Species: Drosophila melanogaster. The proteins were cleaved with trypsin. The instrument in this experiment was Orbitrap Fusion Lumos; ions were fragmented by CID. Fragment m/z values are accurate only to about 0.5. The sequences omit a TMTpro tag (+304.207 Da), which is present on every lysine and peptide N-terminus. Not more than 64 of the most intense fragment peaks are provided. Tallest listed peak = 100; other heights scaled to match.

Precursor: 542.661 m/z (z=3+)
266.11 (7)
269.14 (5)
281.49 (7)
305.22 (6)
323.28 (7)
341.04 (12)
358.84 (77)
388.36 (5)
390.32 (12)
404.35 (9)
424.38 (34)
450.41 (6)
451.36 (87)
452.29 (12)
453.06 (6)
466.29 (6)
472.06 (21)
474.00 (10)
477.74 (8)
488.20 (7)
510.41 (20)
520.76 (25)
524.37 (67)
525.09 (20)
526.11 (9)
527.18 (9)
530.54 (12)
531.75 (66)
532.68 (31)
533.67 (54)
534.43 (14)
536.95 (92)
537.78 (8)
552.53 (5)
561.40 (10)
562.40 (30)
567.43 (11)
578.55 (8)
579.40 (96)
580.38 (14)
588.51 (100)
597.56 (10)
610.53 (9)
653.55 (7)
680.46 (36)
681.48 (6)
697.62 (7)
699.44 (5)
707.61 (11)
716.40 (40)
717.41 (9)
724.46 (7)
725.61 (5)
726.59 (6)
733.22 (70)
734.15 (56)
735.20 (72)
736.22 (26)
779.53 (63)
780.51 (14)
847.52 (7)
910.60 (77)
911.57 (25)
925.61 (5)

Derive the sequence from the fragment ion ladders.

From precursor m/z 542.661 and charge 3+, the neutral mass comes to 1624.961 Da.

y series (read from the C-terminus; start 19.018, water plus a proton):
y1 451.36: +432.34 = K(+304.21)
y2 579.40: +128.04 = Q
y3 716.40: +137.00 = H
y4 847.52: +131.12 = M
From the final y ion to the full peptide (MH+): 778.45 = a stretch of undetermined residues

b ladder, read from the N-terminal end, beginning with a proton (1.007):
b1 404.35: +403.34 = V with the terminal +304.21
b2 567.43: +163.08 = Y
b3 680.46: +113.03 = L/I
b4 779.53: +99.07 = V
b5 910.60: +131.07 = M
Gap from the last b ion to MH+ - H2O: 697.36 = a stretch of undetermined residues

For the matched peptide, VYIVMHQK, the calculated mass is 1624.962 Da. The masses do not tell L from I, so that choice is not read from the ladders.

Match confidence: confident, 99%
Peak labels:
y3++	358.84
b4++	390.32
b1	404.35
y4++	424.38
y1	451.36
y1 isotope	452.29
y5++	474.00
b6++	524.37
y6++	530.54
precursor-H2O+++	536.95
y2-H2O	561.40
b2	567.43
y2	579.40
y2 isotope	580.38
b7++	588.51
b3	680.46
b3 isotope	681.48
y3-NH3	699.44
y3	716.40
y3 isotope	717.41
b4	779.53
b4 isotope	780.51
y4	847.52
b5	910.60
b5 isotope	911.57